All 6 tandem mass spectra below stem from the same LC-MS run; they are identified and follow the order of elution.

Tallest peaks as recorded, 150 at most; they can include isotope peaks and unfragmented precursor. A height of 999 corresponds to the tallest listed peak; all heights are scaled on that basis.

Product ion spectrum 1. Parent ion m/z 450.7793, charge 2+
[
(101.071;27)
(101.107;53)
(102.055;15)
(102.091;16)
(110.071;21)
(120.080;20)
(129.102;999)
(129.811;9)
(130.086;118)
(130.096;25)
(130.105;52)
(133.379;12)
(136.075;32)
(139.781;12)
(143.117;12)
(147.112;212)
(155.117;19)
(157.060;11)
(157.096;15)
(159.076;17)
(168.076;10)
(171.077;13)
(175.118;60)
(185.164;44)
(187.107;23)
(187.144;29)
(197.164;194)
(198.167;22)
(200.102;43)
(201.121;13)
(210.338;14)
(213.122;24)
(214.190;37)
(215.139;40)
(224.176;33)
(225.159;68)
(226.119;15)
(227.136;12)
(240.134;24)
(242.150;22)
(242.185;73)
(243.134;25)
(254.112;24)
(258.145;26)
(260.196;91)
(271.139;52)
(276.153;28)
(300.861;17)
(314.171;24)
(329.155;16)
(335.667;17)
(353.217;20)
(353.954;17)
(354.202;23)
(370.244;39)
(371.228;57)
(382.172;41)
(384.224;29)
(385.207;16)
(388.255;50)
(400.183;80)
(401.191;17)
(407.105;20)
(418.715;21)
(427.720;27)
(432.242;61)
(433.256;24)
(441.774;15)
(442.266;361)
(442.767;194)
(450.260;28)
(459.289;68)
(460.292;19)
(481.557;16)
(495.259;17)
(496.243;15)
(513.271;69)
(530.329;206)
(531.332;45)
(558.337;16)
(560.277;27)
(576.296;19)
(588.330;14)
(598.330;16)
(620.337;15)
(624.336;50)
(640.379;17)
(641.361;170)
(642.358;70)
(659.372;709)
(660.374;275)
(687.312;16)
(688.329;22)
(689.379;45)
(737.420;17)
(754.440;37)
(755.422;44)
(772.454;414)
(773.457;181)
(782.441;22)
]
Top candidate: KIEAAQLK (very high)
Assignments:
imm. Q 101.071
a1+ 101.107
imm. E 102.055
y1-H2O+ 129.102
y1-NH3+ 130.086
y1+ 147.112
AQ internal 200.102
b4-NH3++ 213.122
a2+ 214.190
IE-CO internal 215.139
b2-H2O+ 224.176
b2-NH3+ 225.159
QL internal 242.150
b2+ 242.185
IE internal 243.134
y2+ 260.196
AAQ internal 271.139
IEA internal 314.171
b3-H2O+ 353.217
b3-NH3+ 354.202
y3-H2O+ 370.244
b3+ 371.228
AAQL internal 384.224
IEAA internal 385.207
y3+ 388.255
EAAQ internal 400.183
precursor-H2O++ 441.774
b4+ 442.266
y4+ 459.289
y4+ isotope 460.292
y5+ 530.329
y5+ isotope 531.332
b6-NH3+ 624.336
b6+ 641.361
b6+ isotope 642.358
y6+ 659.372
y6+ isotope 660.374
b7-NH3+ 737.420
b7+ 754.440
y7-NH3+ 755.422
y7+ 772.454
y7+ isotope 773.457

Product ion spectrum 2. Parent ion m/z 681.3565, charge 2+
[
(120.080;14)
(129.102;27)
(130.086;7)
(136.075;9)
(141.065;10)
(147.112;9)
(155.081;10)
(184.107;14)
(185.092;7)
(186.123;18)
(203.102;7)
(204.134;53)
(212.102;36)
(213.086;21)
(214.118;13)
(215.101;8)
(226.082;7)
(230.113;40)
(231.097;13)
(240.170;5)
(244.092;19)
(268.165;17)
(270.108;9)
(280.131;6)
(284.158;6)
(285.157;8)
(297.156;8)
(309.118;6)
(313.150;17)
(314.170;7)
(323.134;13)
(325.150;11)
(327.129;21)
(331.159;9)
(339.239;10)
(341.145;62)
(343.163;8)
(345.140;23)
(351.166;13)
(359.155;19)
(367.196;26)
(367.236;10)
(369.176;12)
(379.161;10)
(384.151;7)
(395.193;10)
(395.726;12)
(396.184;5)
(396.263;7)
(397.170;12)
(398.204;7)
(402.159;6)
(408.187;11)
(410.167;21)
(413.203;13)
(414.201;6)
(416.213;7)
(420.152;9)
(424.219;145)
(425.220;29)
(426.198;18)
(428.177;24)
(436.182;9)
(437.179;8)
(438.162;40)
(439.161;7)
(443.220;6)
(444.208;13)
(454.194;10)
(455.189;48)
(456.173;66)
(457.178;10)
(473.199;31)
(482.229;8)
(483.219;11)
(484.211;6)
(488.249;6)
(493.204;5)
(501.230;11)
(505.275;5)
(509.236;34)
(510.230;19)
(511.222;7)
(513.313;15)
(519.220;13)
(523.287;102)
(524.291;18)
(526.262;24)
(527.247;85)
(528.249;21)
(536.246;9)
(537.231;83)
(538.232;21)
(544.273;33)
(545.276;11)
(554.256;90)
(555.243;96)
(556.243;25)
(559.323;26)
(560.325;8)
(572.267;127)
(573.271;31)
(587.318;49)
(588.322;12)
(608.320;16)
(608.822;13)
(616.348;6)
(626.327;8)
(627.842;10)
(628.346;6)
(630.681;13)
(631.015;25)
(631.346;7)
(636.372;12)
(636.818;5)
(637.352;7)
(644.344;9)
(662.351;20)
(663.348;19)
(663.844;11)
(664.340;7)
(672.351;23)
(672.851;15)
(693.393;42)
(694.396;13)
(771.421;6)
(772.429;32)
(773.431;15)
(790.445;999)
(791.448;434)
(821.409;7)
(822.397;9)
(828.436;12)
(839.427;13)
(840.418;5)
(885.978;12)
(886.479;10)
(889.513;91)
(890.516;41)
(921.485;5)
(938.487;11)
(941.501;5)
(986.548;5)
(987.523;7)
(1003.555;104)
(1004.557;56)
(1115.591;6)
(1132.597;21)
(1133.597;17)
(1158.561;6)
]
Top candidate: AGTENVPGIVGYGK (very high)
Assignments:
y1-H2O+ 129.102
y1-NH3+ 130.086
imm. Y 136.075
y1+ 147.112
PG internal 155.081
y2-H2O+ 186.123
TE-CO internal 203.102
y2+ 204.134
b3-H2O+ 212.102
TE-H2O internal 213.086
NV internal 214.118
EN-H2O internal 226.082
b3+ 230.113
TE internal 231.097
EN internal 244.092
PGI internal 268.165
ENV-H2O internal 325.150
TEN-H2O internal 327.129
a4+ 331.159
b4-H2O+ 341.145
ENV internal 343.163
TEN internal 345.140
b4+ 359.155
y3+ 367.196
VPGI internal 367.236
y8++ 395.726
GTEN internal 402.159
y4+ 424.219
y4+ isotope 425.220
TENV internal 444.208
b5-H2O+ 455.189
b5-NH3+ 456.173
b5-NH3+ isotope 457.178
b5+ 473.199
y5+ 523.287
y5+ isotope 524.291
a6+ 544.273
a6+ isotope 545.276
b6-H2O+ 554.256
b6-NH3+ 555.243
b6-NH3+ isotope 556.243
b6+ 572.267
b6+ isotope 573.271
PGIVGY internal 587.318
PGIVGY internal isotope 588.322
y12-H2O++ 608.320
y12-H2O++ isotope 608.822
y6+ 636.372
precursor-H2O++ 672.351
precursor-H2O++ isotope 672.851
y7+ 693.393
y7+ isotope 694.396
y8+ 790.445
y8+ isotope 791.448
b9-H2O+ 821.409
b9-NH3+ 822.397
b9+ 839.427
y9+ 889.513
y9+ isotope 890.516
b10+ 938.487
y10+ 1003.555
y10+ isotope 1004.557
y11+ 1132.597
y11+ isotope 1133.597

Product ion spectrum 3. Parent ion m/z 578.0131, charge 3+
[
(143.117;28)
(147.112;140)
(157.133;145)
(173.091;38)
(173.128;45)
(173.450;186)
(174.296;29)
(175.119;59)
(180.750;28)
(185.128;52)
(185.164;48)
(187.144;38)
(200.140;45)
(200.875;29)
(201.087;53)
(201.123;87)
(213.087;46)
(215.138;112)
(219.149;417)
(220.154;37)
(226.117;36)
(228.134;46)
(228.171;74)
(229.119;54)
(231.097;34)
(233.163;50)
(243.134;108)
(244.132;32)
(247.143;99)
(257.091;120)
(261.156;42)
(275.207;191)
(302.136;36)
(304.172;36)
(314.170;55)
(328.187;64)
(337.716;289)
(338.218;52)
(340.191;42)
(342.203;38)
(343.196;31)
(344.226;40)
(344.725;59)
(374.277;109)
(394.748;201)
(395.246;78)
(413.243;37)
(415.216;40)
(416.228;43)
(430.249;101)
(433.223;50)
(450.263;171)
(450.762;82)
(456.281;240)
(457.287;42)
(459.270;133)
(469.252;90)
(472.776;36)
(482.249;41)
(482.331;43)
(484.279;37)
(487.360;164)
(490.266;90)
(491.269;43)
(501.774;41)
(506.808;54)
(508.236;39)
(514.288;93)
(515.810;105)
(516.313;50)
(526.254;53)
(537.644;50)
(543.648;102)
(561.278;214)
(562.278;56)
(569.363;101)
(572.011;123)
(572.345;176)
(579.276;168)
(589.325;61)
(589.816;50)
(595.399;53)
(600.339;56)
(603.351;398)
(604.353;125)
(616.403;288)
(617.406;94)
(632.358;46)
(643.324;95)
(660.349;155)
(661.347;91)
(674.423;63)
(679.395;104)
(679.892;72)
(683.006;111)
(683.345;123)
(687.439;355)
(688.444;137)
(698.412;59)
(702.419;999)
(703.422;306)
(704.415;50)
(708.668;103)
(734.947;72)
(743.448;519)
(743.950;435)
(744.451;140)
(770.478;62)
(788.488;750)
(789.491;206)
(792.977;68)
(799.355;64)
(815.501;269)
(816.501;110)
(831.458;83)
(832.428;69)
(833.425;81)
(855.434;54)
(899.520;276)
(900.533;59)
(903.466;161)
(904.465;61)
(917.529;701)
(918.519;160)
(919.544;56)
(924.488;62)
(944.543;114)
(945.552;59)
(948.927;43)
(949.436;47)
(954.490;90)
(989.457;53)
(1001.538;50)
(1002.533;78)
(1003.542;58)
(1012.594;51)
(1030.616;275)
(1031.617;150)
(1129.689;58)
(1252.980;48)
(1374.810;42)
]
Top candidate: FVKDIVIETAELVKK (very high)
Assignments:
y1+ 147.112
TA internal 173.091
AE internal 201.087
DI-CO internal 201.123
ET-H2O internal 213.087
IE-CO internal 215.138
a2+ 219.149
a2+ isotope 220.154
VK internal 228.171
DI internal 229.119
ET internal 231.097
IE internal 243.134
b2+ 247.143
y2+ 275.207
ETA internal 302.136
AEL internal 314.170
DIV internal 328.187
VIE internal 342.203
b6-NH3++ 343.196
y6++ 344.226
y3+ 374.277
y7++ 394.748
y7++ isotope 395.246
AELV internal 413.243
IETA internal 415.216
y8-H2O++ 450.263
y8-H2O++ isotope 450.762
VKDI internal 456.281
VKDI internal isotope 457.287
y8++ 459.270
b8++ 472.776
y4+ 487.360
b4+ 490.266
b4+ isotope 491.269
y9-H2O++ 506.808
b9-H2O++ 514.288
y9++ 515.810
y9++ isotope 516.313
precursor-H2O+++ 572.011
precursor-NH3+++ 572.345
b5+ 603.351
b5+ isotope 604.353
y5+ 616.403
y5+ isotope 617.406
a6+ 674.423
y12++ 679.395
y12++ isotope 679.892
y6+ 687.439
y6+ isotope 688.444
b6+ 702.419
b6+ isotope 703.422
y13++ 743.448
y13++ isotope 743.950
y13++ 2nd isotope 744.451
y7-H2O+ 770.478
y7+ 788.488
y7+ isotope 789.491
y14++ 792.977
b7+ 815.501
b7+ isotope 816.501
y8-H2O+ 899.520
y8+ 917.529
b8+ 944.543
b8+ isotope 945.552
y9-H2O+ 1012.594
y9+ 1030.616
y9+ isotope 1031.617
y10+ 1129.689

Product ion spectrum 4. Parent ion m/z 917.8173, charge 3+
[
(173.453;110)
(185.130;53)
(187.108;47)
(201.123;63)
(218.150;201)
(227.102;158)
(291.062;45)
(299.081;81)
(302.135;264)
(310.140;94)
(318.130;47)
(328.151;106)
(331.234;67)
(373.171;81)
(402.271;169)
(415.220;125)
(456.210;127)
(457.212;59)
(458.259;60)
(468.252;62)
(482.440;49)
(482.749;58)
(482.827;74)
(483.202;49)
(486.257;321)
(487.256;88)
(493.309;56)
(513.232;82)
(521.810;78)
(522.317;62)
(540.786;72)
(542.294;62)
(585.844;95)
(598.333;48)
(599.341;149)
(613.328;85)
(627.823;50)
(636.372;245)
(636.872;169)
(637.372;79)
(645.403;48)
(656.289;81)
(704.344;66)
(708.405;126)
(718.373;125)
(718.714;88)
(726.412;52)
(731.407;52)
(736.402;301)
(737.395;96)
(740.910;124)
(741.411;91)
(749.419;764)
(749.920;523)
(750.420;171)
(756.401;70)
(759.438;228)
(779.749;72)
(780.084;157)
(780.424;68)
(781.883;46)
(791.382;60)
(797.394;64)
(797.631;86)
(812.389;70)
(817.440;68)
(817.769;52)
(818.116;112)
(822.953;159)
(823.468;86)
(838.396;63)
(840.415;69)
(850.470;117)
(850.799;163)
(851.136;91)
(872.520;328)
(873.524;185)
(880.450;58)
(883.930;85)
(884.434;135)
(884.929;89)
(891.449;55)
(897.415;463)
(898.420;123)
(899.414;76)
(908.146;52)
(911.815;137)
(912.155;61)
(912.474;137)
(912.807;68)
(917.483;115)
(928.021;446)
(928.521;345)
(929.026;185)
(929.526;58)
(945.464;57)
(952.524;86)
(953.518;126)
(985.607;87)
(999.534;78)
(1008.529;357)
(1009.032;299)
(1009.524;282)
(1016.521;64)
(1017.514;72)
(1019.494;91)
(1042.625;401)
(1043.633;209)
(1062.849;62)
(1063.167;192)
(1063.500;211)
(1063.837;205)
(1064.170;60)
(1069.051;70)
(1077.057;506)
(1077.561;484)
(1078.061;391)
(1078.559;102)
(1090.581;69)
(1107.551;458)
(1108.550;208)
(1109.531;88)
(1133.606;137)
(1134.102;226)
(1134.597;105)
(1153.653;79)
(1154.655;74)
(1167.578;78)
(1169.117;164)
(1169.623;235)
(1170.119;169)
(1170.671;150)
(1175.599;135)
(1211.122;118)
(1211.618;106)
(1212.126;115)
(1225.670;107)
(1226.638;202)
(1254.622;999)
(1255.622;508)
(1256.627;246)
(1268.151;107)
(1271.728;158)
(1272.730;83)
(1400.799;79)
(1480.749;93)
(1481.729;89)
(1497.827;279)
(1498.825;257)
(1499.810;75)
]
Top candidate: SDVIALHC[+58.0055]PLFPETQGIINKDAIAK (high)
Assignments:
IA internal 185.130
y2-NH3+ 201.123
y2+ 218.150
PE internal 227.102
HC[+58.0055] internal 299.081
b3+ 302.135
PET-H2O internal 310.140
PET internal 328.151
y3+ 331.234
y4+ 402.271
b4+ 415.220
PETQ internal 456.210
PETQ internal isotope 457.212
a5+ 458.259
b5-H2O+ 468.252
ALHC[+58.0055] internal 483.202
b5+ 486.257
LFPE internal 487.256
y9++ 493.309
PETQG internal 513.232
y10++ 521.810
y10++ isotope 522.317
y11++ 585.844
b6+ 599.341
b11++ 627.823
y12++ 636.372
y12++ isotope 636.872
y12++ 2nd isotope 637.372
y6+ 645.403
a7+ 708.405
b7+ 736.402
y14-NH3++ 740.910
y14-NH3++ isotope 741.411
y14++ 749.419
y14++ isotope 749.920
y14++ 2nd isotope 750.420
y7+ 759.438
b14++ 791.382
y22+++ 817.440
y22+++ isotope 817.769
y15++ 822.953
y23+++ 850.470
y23+++ isotope 850.799
y23+++ 2nd isotope 851.136
y8+ 872.520
y8+ isotope 873.524
b16++ 883.930
b16++ isotope 884.434
b16++ 2nd isotope 884.929
b8+ 897.415
b8+ isotope 898.420
precursor-H2O+++ 911.815
precursor-H2O+++ isotope 912.155
y17++ 928.021
y17++ isotope 928.521
y17++ 2nd isotope 929.026
y17++ 3rd isotope 929.526
y9+ 985.607
y18-H2O++ 999.534
y18++ 1008.529
y18++ isotope 1009.032
y10+ 1042.625
y10+ isotope 1043.633
y19++ 1077.057
y19++ isotope 1077.561
y19++ 2nd isotope 1078.061
y19++ 3rd isotope 1078.559
b10+ 1107.551
b10+ isotope 1108.550
y20++ 1133.606
y20++ isotope 1134.102
y20++ 2nd isotope 1134.597
y11-NH3+ 1153.653
y11-NH3+ isotope 1154.655
y21++ 1169.117
y21++ isotope 1169.623
y21++ 2nd isotope 1170.119
y11+ 1170.671
b21++ 1175.599
b22++ 1211.122
b22++ isotope 1211.618
b22++ 2nd isotope 1212.126
y22++ 1225.670
b11+ 1254.622
b11+ isotope 1255.622
b11+ 2nd isotope 1256.627
y12+ 1271.728
y12+ isotope 1272.730
y14+ 1497.827
y14+ isotope 1498.825

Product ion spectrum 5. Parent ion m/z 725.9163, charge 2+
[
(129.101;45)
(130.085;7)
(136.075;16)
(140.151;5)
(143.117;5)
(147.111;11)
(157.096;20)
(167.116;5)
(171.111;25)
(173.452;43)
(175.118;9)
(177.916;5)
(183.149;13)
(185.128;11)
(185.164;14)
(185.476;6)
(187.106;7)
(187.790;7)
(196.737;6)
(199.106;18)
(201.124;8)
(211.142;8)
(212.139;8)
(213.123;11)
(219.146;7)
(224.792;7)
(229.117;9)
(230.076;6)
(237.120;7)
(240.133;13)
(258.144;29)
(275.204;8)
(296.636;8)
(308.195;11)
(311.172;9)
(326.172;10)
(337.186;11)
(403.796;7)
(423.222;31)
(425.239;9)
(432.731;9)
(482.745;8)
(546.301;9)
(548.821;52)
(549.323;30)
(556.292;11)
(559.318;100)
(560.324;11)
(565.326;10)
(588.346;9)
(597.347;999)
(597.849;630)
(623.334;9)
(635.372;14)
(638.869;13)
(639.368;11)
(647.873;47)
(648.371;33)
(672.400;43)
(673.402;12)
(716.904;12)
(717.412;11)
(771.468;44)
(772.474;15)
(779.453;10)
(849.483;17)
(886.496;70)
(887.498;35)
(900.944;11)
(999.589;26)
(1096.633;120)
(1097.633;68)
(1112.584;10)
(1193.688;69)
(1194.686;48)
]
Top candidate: GVTPPIDVLPSLSR (very high)
Assignments:
a2+ 129.101
b2+ 157.096
TP-CO internal 171.111
y1+ 175.118
PI-CO internal 183.149
TP internal 199.106
VT internal 201.124
PI internal 211.142
ID internal 229.117
b3-H2O+ 240.133
b3+ 258.144
PPI internal 308.195
PID internal 326.172
b4-H2O+ 337.186
PPID internal 423.222
PIDV internal 425.239
y10++ 548.821
y10++ isotope 549.323
y5+ 559.318
y5+ isotope 560.324
b6+ 565.326
y11-H2O++ 588.346
y11++ 597.347
y11++ isotope 597.849
PPIDVL internal 635.372
y12-H2O++ 638.869
y12-H2O++ isotope 639.368
y12++ 647.873
y12++ isotope 648.371
y6+ 672.400
y6+ isotope 673.402
precursor-H2O++ 716.904
precursor-H2O++ isotope 717.412
y7+ 771.468
y7+ isotope 772.474
y8+ 886.496
y8+ isotope 887.498
y9+ 999.589
y10+ 1096.633
y10+ isotope 1097.633
y11+ 1193.688
y11+ isotope 1194.686

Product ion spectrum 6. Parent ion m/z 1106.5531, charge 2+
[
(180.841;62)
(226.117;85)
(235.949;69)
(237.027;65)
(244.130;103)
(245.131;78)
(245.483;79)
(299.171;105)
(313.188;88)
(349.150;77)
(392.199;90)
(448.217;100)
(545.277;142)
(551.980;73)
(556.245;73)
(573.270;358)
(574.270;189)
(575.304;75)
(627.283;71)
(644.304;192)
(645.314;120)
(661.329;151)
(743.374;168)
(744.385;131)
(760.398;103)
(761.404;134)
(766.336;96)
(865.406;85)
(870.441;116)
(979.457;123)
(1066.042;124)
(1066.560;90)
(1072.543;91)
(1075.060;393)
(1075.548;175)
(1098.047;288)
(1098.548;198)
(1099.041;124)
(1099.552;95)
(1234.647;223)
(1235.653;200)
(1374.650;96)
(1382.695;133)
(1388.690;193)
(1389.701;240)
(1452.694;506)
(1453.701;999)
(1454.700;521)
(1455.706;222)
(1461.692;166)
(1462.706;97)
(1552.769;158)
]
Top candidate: QALNYAVPYDVIVNDVM(ox)SGK (high)
Assignments:
ALN internal 299.171
b3+ 313.188
NYA internal 349.150
NYAV internal 448.217
b5-NH3+ 573.270
b5-NH3+ isotope 574.270
b6-NH3+ 644.304
b6+ 661.329
b7-NH3+ 743.374
b7+ 760.398
y7+ 766.336
y8+ 865.406
precursor-NH3++ 1098.047
precursor-NH3++ isotope 1098.548
precursor-NH3++ 2nd isotope 1099.041
precursor-NH3++ 3rd isotope 1099.552
y13+ 1452.694

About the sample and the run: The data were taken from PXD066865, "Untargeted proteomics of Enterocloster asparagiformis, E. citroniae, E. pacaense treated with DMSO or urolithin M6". Experimental condition: material: cell lysate; treatment: vehicle (DMSO); time: 4 h. Proteins were proteolysed with trypsin. Spectra were acquired on Orbitrap Fusion.